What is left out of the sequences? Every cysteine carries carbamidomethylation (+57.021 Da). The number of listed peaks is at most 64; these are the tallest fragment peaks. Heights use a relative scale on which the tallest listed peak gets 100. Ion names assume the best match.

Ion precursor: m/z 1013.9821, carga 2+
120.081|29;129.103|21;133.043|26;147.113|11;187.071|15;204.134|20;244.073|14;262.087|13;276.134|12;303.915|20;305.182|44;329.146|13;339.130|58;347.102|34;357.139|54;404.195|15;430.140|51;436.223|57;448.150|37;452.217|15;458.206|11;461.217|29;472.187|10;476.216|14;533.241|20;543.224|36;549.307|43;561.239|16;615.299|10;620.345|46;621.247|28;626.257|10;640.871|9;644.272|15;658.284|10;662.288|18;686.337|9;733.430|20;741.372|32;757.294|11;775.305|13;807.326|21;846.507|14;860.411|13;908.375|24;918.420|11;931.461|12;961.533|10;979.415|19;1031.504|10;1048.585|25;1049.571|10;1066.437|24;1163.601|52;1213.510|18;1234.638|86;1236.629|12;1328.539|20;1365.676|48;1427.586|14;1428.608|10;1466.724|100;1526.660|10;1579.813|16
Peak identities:
129.103	y(1)-H2O
133.043	C(cam) immonium
147.113	y(1)
187.071	b(2)
204.134	y(2)
244.073	internal-CT-H2O
262.087	internal-CT
305.182	y(3)
347.102	b(3)
430.140	b(4)-H2O
436.223	y(4)
448.150	b(4)
476.216	internal-CTIT
533.241	a(5)
543.224	b(5)-H2O
549.307	y(5)
561.239	b(5)
620.345	y(6)
644.272	b(6)-H2O
662.288	b(6)
733.430	y(7)
775.305	b(7)-H2O
846.507	y(8)
961.533	y(9)
1163.601	y(11)
1234.638	y(12)
1365.676	y(13)
1466.724	y(14)
1579.813	y(15)
Matches:
* ADCTITMADSDLLALMTGK (prob. 0.99)
Formula: C83H143N21O31S3
Precursor error: +3.7 ppm
Cleavages seen: 16 of 18
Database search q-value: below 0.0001
Protein: Sterol carrier protein 2 (Scp2, P32020)
Position in protein: 493-511
Protein's organism: Mus musculus
Observed mass: 2025.950 Da

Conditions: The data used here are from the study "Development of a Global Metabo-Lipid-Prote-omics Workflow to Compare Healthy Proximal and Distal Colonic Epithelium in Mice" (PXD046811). Material from Mus musculus was analysed. Conditions of this sample: genotype: wild type; health: healthy. The proteins were cleaved with trypsin. The peptide ions were fragmented by HCD; the mass spectrometer was Q Exactive HF-X.